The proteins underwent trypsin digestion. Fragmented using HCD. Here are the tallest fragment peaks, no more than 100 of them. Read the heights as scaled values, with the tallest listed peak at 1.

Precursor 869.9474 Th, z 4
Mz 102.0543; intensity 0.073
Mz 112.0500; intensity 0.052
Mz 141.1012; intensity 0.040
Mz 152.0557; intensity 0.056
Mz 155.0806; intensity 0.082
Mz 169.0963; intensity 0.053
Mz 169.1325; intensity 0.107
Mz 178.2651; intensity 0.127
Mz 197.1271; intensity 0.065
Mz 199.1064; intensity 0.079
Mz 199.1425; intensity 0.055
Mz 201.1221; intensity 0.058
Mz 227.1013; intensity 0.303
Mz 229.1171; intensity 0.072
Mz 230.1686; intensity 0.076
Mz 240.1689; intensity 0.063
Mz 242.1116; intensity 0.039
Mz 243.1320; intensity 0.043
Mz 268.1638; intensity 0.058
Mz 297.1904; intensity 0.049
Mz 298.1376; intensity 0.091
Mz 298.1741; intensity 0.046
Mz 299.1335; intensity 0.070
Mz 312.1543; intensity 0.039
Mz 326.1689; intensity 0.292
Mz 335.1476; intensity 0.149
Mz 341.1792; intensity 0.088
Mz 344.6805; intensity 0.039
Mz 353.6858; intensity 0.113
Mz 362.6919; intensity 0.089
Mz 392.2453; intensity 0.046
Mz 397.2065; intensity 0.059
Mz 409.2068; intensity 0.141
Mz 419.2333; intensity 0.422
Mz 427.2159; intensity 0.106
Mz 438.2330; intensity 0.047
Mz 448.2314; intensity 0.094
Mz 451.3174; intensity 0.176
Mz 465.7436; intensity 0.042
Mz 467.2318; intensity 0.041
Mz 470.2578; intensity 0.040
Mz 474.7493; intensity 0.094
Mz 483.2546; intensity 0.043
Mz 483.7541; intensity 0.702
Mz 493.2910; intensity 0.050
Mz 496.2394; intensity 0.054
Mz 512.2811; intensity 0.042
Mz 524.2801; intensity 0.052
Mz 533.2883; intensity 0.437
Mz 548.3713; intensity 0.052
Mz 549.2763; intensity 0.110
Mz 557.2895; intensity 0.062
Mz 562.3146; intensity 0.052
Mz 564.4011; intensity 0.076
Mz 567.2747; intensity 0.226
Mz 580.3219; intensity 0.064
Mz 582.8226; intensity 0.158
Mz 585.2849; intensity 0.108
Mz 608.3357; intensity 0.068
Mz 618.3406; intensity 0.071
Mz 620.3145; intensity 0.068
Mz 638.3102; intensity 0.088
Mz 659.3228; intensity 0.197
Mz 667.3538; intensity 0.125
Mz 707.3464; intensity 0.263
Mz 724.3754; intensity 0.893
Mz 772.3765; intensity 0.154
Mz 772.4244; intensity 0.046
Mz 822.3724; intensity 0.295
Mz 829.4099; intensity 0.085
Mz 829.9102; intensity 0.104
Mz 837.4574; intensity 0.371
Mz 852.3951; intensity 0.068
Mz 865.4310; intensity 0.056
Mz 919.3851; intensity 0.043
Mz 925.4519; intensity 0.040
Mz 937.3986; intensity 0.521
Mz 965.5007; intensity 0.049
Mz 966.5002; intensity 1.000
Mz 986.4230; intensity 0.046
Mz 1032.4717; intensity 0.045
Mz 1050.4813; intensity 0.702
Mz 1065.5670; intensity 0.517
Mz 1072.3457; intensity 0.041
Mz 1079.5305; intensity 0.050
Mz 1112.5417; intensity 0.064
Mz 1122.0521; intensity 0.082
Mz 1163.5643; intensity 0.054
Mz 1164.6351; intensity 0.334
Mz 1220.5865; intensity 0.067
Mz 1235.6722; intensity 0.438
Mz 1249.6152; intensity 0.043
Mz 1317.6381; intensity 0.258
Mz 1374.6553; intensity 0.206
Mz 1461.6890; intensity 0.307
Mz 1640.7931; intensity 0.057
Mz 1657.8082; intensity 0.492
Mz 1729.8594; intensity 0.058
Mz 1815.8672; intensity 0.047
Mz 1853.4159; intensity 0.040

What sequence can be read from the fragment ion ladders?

Precursor m/z 869.9474 at 4+ works out to 3475.760 Da neutral mass.

y series, read from the C-terminus, beginning at water plus a proton (19.018):
y2 335.1476: +316.1298 = a gap (could be C(+57.02) + R, in either order)
y3 448.2314: +113.0838 = L/I
y4 549.2763: +101.0449 = T
y5 620.3145: +71.0382 = A
y6 707.3464: +87.0319 = S
y7 822.3724: +115.0260 = D
y8 937.3986: +115.0262 = D
y9 1050.4813: +113.0827 = L/I
y10 1163.5643: +113.0830 = L/I
y11 1220.5865: +57.0222 = G
y12 1317.6381: +97.0516 = P
y13 1374.6553: +57.0172 = G
y14 1461.6890: +87.0337 = S
y16 1657.8082: +196.1192 = a gap (could be P + V, in either order)
y18 1815.8672: +158.0590 = a gap (could be A + S, or G + T, in either order)
Step from the final y ion to the whole peptide (MH+): 1660.90 = an open gap

Reading from the N-terminal end, the b series starts at a proton (1.007):
b1 392.2453: +391.2380 = S with the terminal +304.21
b2 493.2910: +101.0457 = T
b3 580.3219: +87.0309 = S
b4 667.3538: +87.0319 = S
b5 724.3754: +57.0216 = G
b6 837.4574: +113.0820 = L/I
b7 966.5002: +129.0428 = E
b8 1065.5670: +99.0668 = V
b9 1164.6351: +99.0681 = V
b10 1235.6722: +71.0371 = A

The complement of y 1815.8672 lies 426.24 from b 1235.6722: an open gap

That gives (+304.21)-STSSGLEVVA<gap 426.24><gap 158.0590><gap 196.1192>SGPGLLDDSATL<gap 316.1298>; these steps do not settle the rest. Each L may be isoleucine.

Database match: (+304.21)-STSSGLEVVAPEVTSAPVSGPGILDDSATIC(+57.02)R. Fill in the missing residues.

The gap of 426.24 is PEVT, calculated 426.211.
The gap of 158.0590 is SA, calculated 158.069.
The gap of 196.1192 is PV, calculated 196.121.
The gap of 316.1298 is C(+57.02)R, calculated 316.132.
Calculated mass 3475.768 Da; observed 3475.760 Da.

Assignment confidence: firm
Ions assigned: 335.1476 -> y2; 448.2314 -> y3; 549.2763 -> y4; 620.3145 -> y5; 707.3464 -> y6; 822.3724 -> y7; 937.3986 -> y8; 1050.4813 -> y9; 1163.5643 -> y10; 1220.5865 -> y11; 1317.6381 -> y12; 659.3228 -> y12++; 1374.6553 -> y13; 1461.6890 -> y14; 1657.8082 -> y16; 829.4099 -> y16++; 1815.8672 -> y18; 392.2453 -> b1; 493.2910 -> b2; 580.3219 -> b3; 667.3538 -> b4; 724.3754 -> b5; 837.4574 -> b6; 966.5002 -> b7; 1065.5670 -> b8; 1164.6351 -> b9; 1235.6722 -> b10; 919.3851 -> y8-H2O; 1032.4717 -> y9-H2O; 772.3765 -> y15-NH3++; 1640.7931 -> y16-NH3; 1112.5417 -> y22-H2O++; 562.3146 -> b3-H2O; 141.1012 -> internal-AP-CO; 155.0806 -> internal-GP; 169.0963 -> internal-AP; 169.1325 -> internal-PV-CO; 197.1271 -> internal-PV; 199.1064 -> internal-PE-CO; 199.1425 -> internal-VV; 201.1221 -> internal-VT; 227.1013 -> internal-PE; 229.1171 -> internal-EV; 242.1116 -> internal-SGP; 243.1320 -> internal-LE; 268.1638 -> internal-VAP; 298.1376 -> internal-APE; 299.1335 -> internal-SGPG; 326.1689 -> internal-PEV; 341.1792 -> internal-PVSG; 397.2065 -> internal-VAPE; 427.2159 -> internal-PEVT; 438.2330 -> internal-PVSGP; 585.2849 -> internal-PEVTSA; 102.0543 -> imm(E); 829.9102 -> y16++ 13C